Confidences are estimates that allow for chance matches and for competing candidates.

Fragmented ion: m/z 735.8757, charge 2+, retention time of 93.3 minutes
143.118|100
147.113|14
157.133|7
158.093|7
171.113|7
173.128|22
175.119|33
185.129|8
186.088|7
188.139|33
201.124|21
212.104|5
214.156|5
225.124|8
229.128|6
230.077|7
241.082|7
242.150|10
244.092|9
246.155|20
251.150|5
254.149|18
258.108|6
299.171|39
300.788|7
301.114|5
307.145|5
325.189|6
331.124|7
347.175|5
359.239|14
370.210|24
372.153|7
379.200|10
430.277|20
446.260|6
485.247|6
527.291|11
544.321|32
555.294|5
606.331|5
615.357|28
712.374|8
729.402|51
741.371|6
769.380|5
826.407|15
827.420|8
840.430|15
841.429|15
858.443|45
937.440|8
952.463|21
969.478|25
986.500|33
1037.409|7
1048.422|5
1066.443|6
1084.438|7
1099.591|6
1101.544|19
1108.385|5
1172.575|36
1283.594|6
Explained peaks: {"a1": 143.118, "y1": 147.113, "b1": 171.113, "b2": 299.171, "b3": 370.210, "y3": 379.200, "y5": 606.331, "y6": 769.380, "y7": 826.407, "y8-NH3": 937.440, "y9": 1101.544, "y10": 1172.575, "y11-NH3": 1283.594}
ID: (cam)-LQAFQGYQVTMK
Posterior probability: 0.90
Modifications: carbamidomethylation on the N-terminus
Theoretical neutral mass: 1469.7337 Da
Bond coverage: 8 of 11
Protein match: Ornithine transcarbamylase, mitochondrial (Otc, P00481)
Residues: 278-289
Order taken from the database: F4-Q5, Q8-V9, T10-M11

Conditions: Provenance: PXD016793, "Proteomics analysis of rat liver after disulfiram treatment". This sample is of Rattus norvegicus origin. Experimental condition: strain: Sprague-Dawley; material: liver; treatment: none (standard diet alone); dose: 0 mg/kg body weight; medium: standard diet; time: 12 weeks. Proteolytic enzyme: trypsin. Spectra from Q Exactive, fragmentation method HCD.